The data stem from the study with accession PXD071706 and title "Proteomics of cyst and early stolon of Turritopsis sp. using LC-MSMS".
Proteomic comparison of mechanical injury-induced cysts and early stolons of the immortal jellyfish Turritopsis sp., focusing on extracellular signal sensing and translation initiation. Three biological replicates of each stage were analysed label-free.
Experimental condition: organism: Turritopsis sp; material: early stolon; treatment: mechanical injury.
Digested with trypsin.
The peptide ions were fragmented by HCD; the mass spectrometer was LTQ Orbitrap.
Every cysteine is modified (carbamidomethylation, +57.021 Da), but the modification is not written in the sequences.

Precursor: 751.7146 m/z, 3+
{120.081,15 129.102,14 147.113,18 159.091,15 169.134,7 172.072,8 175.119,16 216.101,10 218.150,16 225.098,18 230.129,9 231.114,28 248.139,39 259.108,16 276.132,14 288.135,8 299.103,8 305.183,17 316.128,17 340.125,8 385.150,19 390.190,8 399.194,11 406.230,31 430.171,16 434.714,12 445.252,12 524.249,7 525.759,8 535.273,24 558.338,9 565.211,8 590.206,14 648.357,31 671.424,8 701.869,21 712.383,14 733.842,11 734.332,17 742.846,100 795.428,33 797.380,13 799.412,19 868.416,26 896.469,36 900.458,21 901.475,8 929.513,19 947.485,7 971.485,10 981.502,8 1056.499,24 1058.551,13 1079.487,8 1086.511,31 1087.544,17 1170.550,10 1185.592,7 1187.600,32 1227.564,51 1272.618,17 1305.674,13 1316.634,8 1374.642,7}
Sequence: SHDALTTAALSVDATSGETHLR - near certain, 99%
PTMs: none | Elemental formula: C93H153N29O36 | Intensity explained: 23% | Cleavages seen: 13 of 21 | Observed mass: 2252.122 Da | Stretches of unproven order: S1-H2, A4-L5, T6-A8, G17-L21
Ions assigned:
y1	175.119
b2	225.098
b3	340.125
b8-H2O 2+	390.190
b8 2+	399.194
b9 2+	434.714
b5	524.249
b11-H2O 2+	525.759
y6	712.383
b8	797.380
y7	799.412
b9	868.416
y8	900.458
y9	971.485
b10	981.502
y10	1086.511
y11	1185.592
y12	1272.618